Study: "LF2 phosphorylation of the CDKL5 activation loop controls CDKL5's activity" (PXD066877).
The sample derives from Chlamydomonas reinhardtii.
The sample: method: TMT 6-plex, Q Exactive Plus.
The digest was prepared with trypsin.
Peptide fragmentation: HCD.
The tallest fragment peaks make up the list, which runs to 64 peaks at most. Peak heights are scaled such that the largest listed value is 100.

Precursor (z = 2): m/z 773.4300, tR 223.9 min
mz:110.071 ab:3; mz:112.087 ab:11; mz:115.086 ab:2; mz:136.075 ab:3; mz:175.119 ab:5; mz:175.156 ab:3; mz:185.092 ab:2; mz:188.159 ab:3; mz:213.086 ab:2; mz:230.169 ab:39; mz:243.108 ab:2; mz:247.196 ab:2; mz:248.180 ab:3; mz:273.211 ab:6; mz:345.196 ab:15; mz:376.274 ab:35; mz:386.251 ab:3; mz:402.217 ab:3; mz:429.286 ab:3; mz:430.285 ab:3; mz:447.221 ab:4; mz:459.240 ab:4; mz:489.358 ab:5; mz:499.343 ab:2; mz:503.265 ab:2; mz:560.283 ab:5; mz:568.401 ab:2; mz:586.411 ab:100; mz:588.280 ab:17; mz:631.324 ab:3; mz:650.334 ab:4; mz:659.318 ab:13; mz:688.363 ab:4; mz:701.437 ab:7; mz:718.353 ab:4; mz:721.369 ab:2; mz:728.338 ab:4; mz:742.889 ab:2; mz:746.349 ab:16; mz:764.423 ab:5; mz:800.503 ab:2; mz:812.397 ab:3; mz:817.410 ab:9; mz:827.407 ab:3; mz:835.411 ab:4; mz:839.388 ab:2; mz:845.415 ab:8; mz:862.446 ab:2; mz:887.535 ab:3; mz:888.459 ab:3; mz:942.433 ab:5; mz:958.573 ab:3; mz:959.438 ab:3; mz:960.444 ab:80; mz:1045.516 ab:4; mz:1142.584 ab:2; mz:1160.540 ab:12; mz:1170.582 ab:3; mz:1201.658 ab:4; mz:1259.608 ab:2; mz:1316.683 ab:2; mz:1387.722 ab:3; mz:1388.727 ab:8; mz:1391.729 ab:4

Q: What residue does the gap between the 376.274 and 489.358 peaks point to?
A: The interval measures 113.084 and matches leucine or isoleucine (L/I), residue mass 113.084.

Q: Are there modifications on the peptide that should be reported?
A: Yes. What should be reported: a TMT 6/10/11-plex tag on the N-terminus and a TMT 6/10/11-plex tag on K11.

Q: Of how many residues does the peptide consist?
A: 11 residues long.

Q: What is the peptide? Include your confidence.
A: (tmt)-DGGEASVDPLK(tmt) (prob. 0.99)

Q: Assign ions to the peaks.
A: 376.274 is y1; 489.358 is y2; 586.411 is y3; 701.437 is y4; 800.503 is y5; 887.535 is y6; 958.573 is y7; 1201.658 is y10; 345.196 is b1; 402.217 is b2; 459.240 is b3; 588.280 is b4; 659.318 is b5; 746.349 is b6; 845.415 is b7; 960.444 is b8; 1170.582 is b10; 568.401 is y3-H2O; 728.338 is b6-H2O; 827.407 is b7-H2O; 942.433 is b8-H2O; 560.283 is a4; 631.324 is a5; 718.353 is a6; 1142.584 is a10; 764.423 is prec-H2O++; 185.092 is DP-CO internal; 213.086 is DP internal; 230.169 is tag ion

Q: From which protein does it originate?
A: Fibrocystin-L (CHLRE_07g340450v5, A0A2K3DKH4), residues 1433 to 1443.